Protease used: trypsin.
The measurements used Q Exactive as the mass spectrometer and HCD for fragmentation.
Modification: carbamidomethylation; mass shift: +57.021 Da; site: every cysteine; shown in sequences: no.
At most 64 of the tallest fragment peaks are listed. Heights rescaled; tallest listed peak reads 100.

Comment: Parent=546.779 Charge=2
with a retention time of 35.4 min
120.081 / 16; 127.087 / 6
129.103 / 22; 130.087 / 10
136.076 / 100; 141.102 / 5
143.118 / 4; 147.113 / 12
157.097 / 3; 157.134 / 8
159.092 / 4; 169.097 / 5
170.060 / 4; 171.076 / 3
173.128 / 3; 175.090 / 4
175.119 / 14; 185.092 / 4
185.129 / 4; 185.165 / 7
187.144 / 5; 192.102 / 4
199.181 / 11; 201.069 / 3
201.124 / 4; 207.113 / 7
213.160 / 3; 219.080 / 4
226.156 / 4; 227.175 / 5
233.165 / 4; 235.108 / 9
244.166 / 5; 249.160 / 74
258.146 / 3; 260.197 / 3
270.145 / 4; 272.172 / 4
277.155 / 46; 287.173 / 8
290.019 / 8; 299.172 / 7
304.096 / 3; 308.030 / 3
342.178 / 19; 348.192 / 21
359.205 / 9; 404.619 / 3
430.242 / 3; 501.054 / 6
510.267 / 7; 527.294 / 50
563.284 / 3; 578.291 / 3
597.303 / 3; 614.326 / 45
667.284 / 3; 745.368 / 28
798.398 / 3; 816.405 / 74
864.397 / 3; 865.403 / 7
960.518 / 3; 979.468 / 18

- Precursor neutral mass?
  Taking the proton mass 1.00728 off the m/z and then multiplying by 2 gives 1091.543 Da.

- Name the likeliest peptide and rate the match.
  IYAMSPAPSR
P(correct): 0.99

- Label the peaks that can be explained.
  m/z 175.119: y(1)
m/z 359.205: y(3)
m/z 430.242: y(4)
m/z 527.294: y(5)
m/z 614.326: y(6)
m/z 745.368: y(7)
m/z 816.405: y(8)
m/z 979.468: y(9)
m/z 277.155: b(2)
m/z 348.192: b(3)
m/z 342.178: y(3)-NH3
m/z 510.267: y(5)-NH3
m/z 597.303: y(6)-NH3
m/z 798.398: y(8)-H2O
m/z 249.160: a(2)
m/z 141.102: PA-CO internal
m/z 157.097: SP-CO internal
m/z 169.097: PA internal
m/z 185.092: SP internal
m/z 201.069: MS-H2O internal
m/z 207.113: YA-CO internal
m/z 219.080: MS internal
m/z 235.108: YA internal
m/z 136.076: immonium Y